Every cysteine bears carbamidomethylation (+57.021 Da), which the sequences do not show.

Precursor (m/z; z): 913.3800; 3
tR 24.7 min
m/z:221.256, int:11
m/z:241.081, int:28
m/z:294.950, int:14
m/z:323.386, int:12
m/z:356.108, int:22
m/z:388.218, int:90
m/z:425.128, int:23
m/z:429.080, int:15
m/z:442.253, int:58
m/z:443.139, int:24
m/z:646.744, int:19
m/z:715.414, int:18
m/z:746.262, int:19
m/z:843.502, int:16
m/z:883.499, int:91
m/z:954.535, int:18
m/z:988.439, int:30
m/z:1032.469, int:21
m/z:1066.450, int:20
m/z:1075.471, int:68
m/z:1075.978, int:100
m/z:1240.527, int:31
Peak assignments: y4 = 388.22, y7 = 715.41, y9 = 883.50, y9++ = 442.25, y10 = 954.54, y19++ = 988.44, y21++ = 1075.47, y24++ = 1240.53, b2-H2O = 241.08, b3-H2O = 356.11, b4-H2O = 443.14, y21++ isotope = 1075.98
Best candidate: EEDSQSSSEESDSEEEAPAQAKPSGK [probable]
Mods: none
Formula: C107H168N30O54
Explained intensity: 77%
Cleavages seen: 7 of 25
Taxon: Homo sapiens
Neutral mass: 2737.118 Da

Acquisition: organism=Homo sapiens. Protease used: trypsin. Spectra were acquired by HCD fragmentation.